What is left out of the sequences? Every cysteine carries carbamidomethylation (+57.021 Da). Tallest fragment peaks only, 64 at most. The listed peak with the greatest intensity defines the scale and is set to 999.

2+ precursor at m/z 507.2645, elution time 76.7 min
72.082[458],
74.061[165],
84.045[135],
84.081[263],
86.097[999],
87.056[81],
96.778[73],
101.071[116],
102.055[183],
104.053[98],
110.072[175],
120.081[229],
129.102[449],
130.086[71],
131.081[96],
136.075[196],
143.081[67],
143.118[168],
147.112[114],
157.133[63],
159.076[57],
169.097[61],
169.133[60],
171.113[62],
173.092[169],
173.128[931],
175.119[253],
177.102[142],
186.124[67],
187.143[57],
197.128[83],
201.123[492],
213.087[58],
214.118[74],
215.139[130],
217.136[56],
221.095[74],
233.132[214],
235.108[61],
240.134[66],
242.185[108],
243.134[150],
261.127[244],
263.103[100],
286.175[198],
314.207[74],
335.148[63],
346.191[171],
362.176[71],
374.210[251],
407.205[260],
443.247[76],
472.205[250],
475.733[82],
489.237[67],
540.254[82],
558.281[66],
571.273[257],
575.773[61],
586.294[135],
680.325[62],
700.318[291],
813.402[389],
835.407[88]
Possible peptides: {"SILEVHCR": "very high"}
PTMs: only the fixed ones; Calculated monoisotopic mass: 1012.5124 Da; Intensity explained: 51%; Bonds covered: 6 of 7; Observed mass: 1012.514 Da
Assigned peaks: y1 +R 175.119, y2 +C 335.148, y3 +H 472.205, y4 +V 571.273, y5 +E 700.318, y6 +L 813.402, y6^2 407.205, b2 +SI 201.123, b3 +L 314.207, b4 +E 443.247, a2 173.128, internal LE-CO 215.139, internal LE 243.134, immonium V 72.082, immonium E-H2O 84.045, immonium L/I 86.097, immonium E 102.055, immonium H 110.072

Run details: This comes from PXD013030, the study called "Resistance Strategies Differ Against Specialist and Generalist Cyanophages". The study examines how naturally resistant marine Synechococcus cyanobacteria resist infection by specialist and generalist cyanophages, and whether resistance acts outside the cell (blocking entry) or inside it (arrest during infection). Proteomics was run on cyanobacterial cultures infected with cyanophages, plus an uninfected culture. Experimental condition: organism: Synechococcus; treatment: cyanophage infection. Protease used: trypsin. Tandem mass spectra were obtained on Q Exactive by means of HCD fragmentation.